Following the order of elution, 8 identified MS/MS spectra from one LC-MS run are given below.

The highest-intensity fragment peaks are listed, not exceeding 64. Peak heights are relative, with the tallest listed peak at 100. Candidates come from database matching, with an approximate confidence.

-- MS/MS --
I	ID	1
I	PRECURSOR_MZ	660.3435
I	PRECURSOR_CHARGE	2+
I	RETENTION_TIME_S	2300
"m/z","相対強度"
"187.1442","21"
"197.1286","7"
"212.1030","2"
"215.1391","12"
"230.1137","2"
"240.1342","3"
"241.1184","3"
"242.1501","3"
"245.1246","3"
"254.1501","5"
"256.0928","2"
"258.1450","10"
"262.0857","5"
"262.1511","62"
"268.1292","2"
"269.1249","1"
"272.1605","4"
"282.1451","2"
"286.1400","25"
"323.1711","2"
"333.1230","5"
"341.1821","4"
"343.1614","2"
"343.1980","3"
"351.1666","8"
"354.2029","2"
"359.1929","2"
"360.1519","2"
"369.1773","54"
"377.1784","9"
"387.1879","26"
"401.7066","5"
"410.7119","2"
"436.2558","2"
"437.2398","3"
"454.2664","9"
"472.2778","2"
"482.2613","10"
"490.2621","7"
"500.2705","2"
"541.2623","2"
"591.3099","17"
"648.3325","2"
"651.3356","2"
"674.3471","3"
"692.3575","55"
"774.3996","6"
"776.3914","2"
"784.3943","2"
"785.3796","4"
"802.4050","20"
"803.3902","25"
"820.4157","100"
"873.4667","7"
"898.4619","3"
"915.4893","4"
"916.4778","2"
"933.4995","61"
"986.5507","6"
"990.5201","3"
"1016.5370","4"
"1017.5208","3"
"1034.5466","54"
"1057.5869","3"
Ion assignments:
m/z 262.1511: y2
m/z 377.1784: y3
m/z 490.2621: y4
m/z 591.3099: y5
m/z 692.3575: y6
m/z 820.4157: y7
m/z 410.7119: y7++
m/z 933.4995: y8
m/z 1034.5466: y9
m/z 286.1400: b3
m/z 387.1879: b4
m/z 500.2705: b5
m/z 245.1246: y2-NH3
m/z 360.1519: y3-NH3
m/z 674.3471: y6-H2O
m/z 802.4050: y7-H2O
m/z 803.3902: y7-NH3
m/z 401.7066: y7-H2O++
m/z 915.4893: y8-H2O
m/z 916.4778: y8-NH3
m/z 1016.5370: y9-H2O
m/z 1017.5208: y9-NH3
m/z 268.1292: b3-H2O
m/z 369.1773: b4-H2O
m/z 482.2613: b5-H2O
m/z 258.1450: a3
m/z 359.1929: a4
m/z 472.2778: a5
m/z 651.3356: parent-H2O++
m/z 187.1442: internal LT-CO
m/z 197.1286: internal LT-H2O
m/z 212.1030: internal QT-H2O
m/z 215.1391: internal LT
m/z 230.1137: internal QT
m/z 242.1501: internal IQ
m/z 254.1501: internal GLT-H2O
m/z 272.1605: internal GLT
m/z 343.1980: internal TIQ
Candidate: DGLTIQTTLDSR
How sure: 0.99
Alternatives: -
Modifications: none
Calculated mass: 1318.6729 Da
Explained intensity: 87%
Backbone bonds with an ion: 8 of 11
Species: Chlorobaculum tepidum

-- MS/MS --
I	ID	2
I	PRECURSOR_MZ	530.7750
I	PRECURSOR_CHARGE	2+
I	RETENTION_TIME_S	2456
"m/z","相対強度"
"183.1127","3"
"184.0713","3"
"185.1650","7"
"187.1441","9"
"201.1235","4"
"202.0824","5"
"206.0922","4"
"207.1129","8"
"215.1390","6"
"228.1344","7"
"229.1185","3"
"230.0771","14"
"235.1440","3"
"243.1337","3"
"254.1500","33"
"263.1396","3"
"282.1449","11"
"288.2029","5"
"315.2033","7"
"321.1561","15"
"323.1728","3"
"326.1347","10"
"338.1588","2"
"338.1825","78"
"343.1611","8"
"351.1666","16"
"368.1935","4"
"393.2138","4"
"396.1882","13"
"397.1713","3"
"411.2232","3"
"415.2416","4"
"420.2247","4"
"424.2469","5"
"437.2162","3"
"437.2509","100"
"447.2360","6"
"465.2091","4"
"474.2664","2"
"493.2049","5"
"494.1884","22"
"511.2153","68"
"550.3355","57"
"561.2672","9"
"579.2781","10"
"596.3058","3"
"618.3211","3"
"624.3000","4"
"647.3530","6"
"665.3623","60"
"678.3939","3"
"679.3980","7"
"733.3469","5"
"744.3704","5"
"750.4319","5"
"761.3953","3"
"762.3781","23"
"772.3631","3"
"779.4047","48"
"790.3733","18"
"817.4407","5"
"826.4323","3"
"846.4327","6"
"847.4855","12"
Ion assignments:
m/z 338.1825: y2
m/z 437.2509: y3
m/z 550.3355: y4
m/z 665.3623: y5
m/z 779.4047: y6
m/z 282.1449: b3
m/z 396.1882: b4
m/z 511.2153: b5
m/z 624.3000: b6
m/z 321.1561: y2-NH3
m/z 420.2247: y3-NH3
m/z 647.3530: y5-H2O
m/z 761.3953: y6-H2O
m/z 762.3781: y6-NH3
m/z 493.2049: b5-H2O
m/z 494.1884: b5-NH3
m/z 254.1500: a3
m/z 368.1935: a4
m/z 596.3058: a6
m/z 201.1235: internal DI-CO
m/z 202.0824: internal ND-CO
m/z 228.1344: internal IN
m/z 229.1185: internal DI
m/z 230.0771: internal ND
m/z 235.1440: internal VY-CO
m/z 263.1396: internal VY
m/z 343.1611: internal IND
Candidate: (-17.03)-QGINDIVYR
How sure: 0.99
Alternatives: -
Modifications: cyclisation to pyroglutamate on the N-terminus
Calculated mass: 1059.5349 Da
Explained intensity: 74%
Backbone bonds with an ion: 5 of 8
Species: Chlorobaculum tepidum

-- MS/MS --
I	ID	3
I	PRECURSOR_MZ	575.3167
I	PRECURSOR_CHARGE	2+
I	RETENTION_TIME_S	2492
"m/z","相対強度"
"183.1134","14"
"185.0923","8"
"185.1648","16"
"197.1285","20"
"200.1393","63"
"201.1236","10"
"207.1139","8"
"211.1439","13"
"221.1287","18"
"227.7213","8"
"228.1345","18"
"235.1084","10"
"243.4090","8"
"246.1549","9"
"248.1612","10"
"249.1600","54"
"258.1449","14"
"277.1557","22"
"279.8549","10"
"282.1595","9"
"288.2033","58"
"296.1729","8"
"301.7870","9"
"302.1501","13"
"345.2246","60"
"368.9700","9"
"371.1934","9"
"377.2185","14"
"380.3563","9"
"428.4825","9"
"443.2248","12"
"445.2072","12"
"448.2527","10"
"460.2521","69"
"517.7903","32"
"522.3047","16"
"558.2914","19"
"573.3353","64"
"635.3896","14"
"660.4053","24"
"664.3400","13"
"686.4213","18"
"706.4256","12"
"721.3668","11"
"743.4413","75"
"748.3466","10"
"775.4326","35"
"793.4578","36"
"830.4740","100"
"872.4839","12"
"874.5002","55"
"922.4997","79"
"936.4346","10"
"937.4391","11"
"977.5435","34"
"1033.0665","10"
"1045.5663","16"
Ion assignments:
m/z 522.3047: y4
m/z 635.3896: y5
m/z 706.4256: y6
m/z 793.4578: y7
m/z 922.4997: y8
m/z 228.1345: b2
m/z 200.1393: a2
Candidate: NIESALVFTR
How sure: 0.99
Alternatives: -
Modifications: none
Calculated mass: 1148.6190 Da
Explained intensity: 18%
Backbone bonds with an ion: 5 of 9
Species: Chlorobaculum tepidum
Likely co-fragmented peptide: YIVDLVTATR (2+, m/z 575.83): b2 277.1557, y4 448.2527, y6 660.4053, y7 775.4326, y8 874.5002

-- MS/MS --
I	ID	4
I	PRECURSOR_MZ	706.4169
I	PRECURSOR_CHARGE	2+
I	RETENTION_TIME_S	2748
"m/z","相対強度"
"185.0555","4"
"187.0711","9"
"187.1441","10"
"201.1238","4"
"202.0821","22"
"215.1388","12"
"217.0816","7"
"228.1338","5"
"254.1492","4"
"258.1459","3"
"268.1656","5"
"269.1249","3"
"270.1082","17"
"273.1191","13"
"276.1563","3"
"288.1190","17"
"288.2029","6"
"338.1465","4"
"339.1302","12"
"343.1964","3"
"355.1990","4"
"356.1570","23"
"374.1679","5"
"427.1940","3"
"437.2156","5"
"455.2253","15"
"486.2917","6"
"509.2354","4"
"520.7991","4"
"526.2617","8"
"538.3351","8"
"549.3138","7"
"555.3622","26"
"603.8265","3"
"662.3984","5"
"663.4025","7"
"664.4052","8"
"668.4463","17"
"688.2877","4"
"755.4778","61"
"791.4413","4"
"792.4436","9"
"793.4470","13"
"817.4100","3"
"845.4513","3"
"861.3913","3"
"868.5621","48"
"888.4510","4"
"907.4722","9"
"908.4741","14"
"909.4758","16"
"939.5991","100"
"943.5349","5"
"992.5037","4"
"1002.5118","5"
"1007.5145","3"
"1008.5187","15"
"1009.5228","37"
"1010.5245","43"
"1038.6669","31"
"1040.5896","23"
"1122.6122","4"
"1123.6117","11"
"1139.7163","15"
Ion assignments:
m/z 288.2029: y2
m/z 555.3622: y5
m/z 668.4463: y6
m/z 755.4778: y7
m/z 868.5621: y8
m/z 939.5991: y9
m/z 1038.6669: y10
m/z 1139.7163: y11
m/z 202.0821: b2
m/z 273.1191: b3
m/z 374.1679: b4
m/z 538.3351: y5-NH3
m/z 185.0555: b2-NH3
m/z 356.1570: b4-H2O
m/z 455.2253: b5-H2O
m/z 526.2617: b6-H2O
m/z 201.1238: internal TV
m/z 268.1656: internal PAV
m/z 343.1964: internal ATVA
Candidate: SNATVALSLPAVIR
How sure: 0.99
Alternatives: -
Modifications: none
Calculated mass: 1410.8195 Da
Explained intensity: 51%
Backbone bonds with an ion: 9 of 13
Species: Chlorobaculum tepidum

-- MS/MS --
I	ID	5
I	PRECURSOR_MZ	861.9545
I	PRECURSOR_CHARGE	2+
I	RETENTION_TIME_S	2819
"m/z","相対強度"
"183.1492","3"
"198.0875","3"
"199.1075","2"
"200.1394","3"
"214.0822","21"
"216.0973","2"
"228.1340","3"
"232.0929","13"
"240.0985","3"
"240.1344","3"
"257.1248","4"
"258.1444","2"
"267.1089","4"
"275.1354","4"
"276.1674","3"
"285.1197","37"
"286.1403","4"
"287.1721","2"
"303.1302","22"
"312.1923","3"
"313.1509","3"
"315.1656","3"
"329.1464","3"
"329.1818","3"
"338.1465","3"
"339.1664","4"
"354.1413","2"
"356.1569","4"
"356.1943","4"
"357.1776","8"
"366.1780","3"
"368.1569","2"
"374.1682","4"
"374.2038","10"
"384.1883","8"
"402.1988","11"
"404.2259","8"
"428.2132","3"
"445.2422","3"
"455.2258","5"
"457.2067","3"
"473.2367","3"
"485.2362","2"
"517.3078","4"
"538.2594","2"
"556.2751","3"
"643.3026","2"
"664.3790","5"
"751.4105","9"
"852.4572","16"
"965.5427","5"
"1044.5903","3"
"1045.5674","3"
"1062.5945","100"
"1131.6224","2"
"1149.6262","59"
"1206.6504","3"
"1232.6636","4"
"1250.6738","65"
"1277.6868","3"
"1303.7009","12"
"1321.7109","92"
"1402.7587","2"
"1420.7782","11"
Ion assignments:
m/z 276.1674: y2
m/z 404.2259: y4
m/z 517.3078: y5
m/z 664.3790: y6
m/z 751.4105: y7
m/z 852.4572: y8
m/z 965.5427: y9
m/z 1062.5945: y10
m/z 1149.6262: y11
m/z 1250.6738: y12
m/z 1321.7109: y13
m/z 1420.7782: y14
m/z 232.0929: b3
m/z 303.1302: b4
m/z 402.1988: b5
m/z 473.2367: b6
m/z 1044.5903: y10-H2O
m/z 1045.5674: y10-NH3
m/z 1131.6224: y11-H2O
m/z 1232.6636: y12-H2O
m/z 1303.7009: y13-H2O
m/z 1402.7587: y14-H2O
m/z 214.0822: b3-H2O
m/z 285.1197: b4-H2O
m/z 384.1883: b5-H2O
m/z 455.2258: b6-H2O
m/z 556.2751: b7-H2O
m/z 643.3026: b8-H2O
m/z 275.1354: a4
m/z 374.2038: a5
m/z 445.2422: a6
m/z 198.0875: internal GSA-H2O
m/z 216.0973: internal GSA
m/z 240.1344: internal SAV-H2O
m/z 258.1444: internal SAV
m/z 286.1403: internal TSP
m/z 312.1923: internal PLT
m/z 315.1656: internal GSAV
m/z 329.1818: internal SAVA
m/z 357.1776: internal ATSP
Candidate: SGSAVATSPLTSFLGATR
How sure: 0.99
Alternatives: -
Modifications: none
Calculated mass: 1721.8948 Da
Explained intensity: 89%
Backbone bonds with an ion: 13 of 17
Species: Chlorobaculum tepidum

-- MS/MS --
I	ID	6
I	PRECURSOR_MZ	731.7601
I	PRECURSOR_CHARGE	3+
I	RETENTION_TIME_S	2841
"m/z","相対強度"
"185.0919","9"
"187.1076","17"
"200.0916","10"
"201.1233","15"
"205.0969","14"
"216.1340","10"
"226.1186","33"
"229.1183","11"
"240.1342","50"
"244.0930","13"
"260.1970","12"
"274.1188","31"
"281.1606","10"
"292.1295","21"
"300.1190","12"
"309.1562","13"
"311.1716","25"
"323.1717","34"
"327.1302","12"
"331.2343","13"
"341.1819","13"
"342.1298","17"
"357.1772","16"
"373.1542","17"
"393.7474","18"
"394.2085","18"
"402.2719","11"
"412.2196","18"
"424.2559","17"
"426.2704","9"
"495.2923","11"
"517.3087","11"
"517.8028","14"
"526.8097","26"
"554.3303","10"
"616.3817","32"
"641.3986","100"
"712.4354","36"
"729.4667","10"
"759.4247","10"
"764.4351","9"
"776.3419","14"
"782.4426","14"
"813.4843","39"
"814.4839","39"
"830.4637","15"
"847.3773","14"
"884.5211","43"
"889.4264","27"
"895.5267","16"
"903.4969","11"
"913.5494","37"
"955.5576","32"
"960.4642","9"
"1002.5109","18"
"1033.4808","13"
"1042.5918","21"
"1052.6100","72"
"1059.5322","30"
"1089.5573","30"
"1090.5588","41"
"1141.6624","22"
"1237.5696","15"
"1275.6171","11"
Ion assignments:
m/z 331.2343: y3
m/z 402.2719: y4
m/z 641.3986: y7
m/z 712.4354: y8
m/z 813.4843: y9
m/z 884.5211: y10
m/z 955.5576: y11
m/z 1052.6100: y12
m/z 526.8097: y12++
m/z 229.1183: b2
m/z 782.4426: b7
m/z 895.5267: b8
m/z 1042.5918: b9
m/z 1141.6624: b10
m/z 517.8028: y12-H2O++
m/z 764.4351: b7-H2O
m/z 201.1233: a2
m/z 240.1342: internal PAA
m/z 300.1190: internal DPS
m/z 311.1716: internal APAA
m/z 341.1819: internal PAAT
m/z 412.2196: internal PAATA
m/z 424.2559: internal PAAAL
m/z 426.2704: internal PSIK
m/z 495.2923: internal PAAALA
m/z 554.3303: internal PSIKQ
m/z 814.4839: y9 isotope
Candidate: LDPSIKQLFVPAATAPAAALAK
How sure: 0.99
Alternatives: -
Modifications: none
Calculated mass: 2192.2569 Da
Explained intensity: 51%
Backbone bonds with an ion: 12 of 21
Species: Chlorobaculum tepidum

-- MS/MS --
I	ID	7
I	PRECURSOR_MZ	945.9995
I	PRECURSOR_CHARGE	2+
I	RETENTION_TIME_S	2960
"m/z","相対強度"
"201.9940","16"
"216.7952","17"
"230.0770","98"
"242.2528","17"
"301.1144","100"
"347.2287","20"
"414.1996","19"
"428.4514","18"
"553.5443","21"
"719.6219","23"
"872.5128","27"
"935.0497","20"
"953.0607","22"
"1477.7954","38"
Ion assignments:
m/z 347.2287: y3
m/z 872.5128: y8
m/z 1477.7954: y13
m/z 230.0770: b2
m/z 301.1144: b3
m/z 414.1996: b4
Candidate: DNALYNSQLNQLVASLK
How sure: 0.90
Alternatives: -
Modifications: none
Calculated mass: 1889.9847 Da
Explained intensity: 66%
Backbone bonds with an ion: 5 of 16
Species: Chlorobaculum tepidum

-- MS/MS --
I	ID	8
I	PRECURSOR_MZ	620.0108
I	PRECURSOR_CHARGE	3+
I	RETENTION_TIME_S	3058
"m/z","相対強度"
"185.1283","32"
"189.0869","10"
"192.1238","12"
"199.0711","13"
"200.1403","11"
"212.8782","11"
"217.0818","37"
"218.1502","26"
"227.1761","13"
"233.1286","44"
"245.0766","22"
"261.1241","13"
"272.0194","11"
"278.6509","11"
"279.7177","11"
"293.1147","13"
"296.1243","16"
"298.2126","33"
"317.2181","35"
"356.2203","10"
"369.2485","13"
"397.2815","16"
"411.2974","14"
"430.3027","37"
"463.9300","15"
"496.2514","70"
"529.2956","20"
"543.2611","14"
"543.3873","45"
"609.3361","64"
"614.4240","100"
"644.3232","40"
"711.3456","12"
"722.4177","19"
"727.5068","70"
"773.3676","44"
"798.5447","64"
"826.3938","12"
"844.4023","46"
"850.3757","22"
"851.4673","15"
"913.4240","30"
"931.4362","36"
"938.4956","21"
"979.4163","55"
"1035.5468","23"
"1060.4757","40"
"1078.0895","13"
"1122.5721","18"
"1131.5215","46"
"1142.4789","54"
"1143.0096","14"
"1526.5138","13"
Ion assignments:
m/z 218.1502: y2
m/z 317.2181: y3
m/z 430.3027: y4
m/z 543.3873: y5
m/z 614.4240: y6
m/z 727.5068: y7
m/z 798.5447: y8
m/z 200.1403: b2
m/z 529.2956: b5
m/z 644.3232: b6
m/z 773.3676: b7
m/z 844.4023: b8
m/z 931.4362: b9
m/z 1060.4757: b10
m/z 1131.5215: b11
m/z 826.3938: b8-H2O
m/z 913.4240: b9-H2O
m/z 185.1283: internal AL
m/z 189.0869: internal DT-CO
m/z 199.0711: internal DT-H2O
m/z 217.0818: internal DT
m/z 227.1761: internal LL
m/z 245.0766: internal DE
m/z 298.2126: internal LAL
m/z 369.2485: internal ALAL
m/z 397.2815: internal ALLV
m/z 411.2974: internal LALL
Candidate: KADTIDEASEALALLVAK
How sure: 0.99
Alternatives: -
Modifications: none
Calculated mass: 1857.0095 Da
Explained intensity: 60%
Backbone bonds with an ion: 13 of 17
Species: Chlorobaculum tepidum

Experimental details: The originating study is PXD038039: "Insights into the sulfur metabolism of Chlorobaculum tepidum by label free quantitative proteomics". Sampled organism(s): Chlorobaculum tepidum TLS. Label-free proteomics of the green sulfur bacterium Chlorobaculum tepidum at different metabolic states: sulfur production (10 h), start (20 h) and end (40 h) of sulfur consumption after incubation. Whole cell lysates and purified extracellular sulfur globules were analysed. Sample conditions: material: extracellular sulfur globules; time: 40 hours post incubation. Digestion was done with trypsin. Fragmentation used: HCD.